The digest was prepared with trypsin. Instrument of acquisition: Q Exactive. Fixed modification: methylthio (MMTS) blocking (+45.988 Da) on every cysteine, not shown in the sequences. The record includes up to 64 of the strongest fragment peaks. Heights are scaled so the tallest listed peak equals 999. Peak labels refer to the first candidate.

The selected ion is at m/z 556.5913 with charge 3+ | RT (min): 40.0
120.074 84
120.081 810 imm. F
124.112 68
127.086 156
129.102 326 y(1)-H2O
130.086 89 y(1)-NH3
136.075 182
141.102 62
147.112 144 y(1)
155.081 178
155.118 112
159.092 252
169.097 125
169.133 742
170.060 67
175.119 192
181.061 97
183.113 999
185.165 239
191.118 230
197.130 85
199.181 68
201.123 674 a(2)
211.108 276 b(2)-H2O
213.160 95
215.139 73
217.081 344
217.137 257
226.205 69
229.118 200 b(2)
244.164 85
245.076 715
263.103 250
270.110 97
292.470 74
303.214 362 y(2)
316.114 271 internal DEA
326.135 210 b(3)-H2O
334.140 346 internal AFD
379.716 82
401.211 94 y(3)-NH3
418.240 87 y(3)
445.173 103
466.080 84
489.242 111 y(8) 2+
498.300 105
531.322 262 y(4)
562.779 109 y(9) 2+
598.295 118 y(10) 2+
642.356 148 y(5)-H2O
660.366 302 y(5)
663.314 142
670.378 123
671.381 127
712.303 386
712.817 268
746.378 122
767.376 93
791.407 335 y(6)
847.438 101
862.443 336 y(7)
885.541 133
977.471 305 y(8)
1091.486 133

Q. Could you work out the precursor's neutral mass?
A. 1666.752 Da, calculated as (m/z − 1.00728) × 3.

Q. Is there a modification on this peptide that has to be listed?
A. No, none to report.

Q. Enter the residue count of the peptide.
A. Number of residues: 14.

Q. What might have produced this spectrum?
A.
1) EVDEAFDAMEIDRK (0.99)

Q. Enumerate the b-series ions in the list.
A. b2.

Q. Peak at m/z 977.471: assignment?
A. m/z: 977.471 | Ion: y(8) | Description: the last 8 residues (DAMEIDRK), charge 1+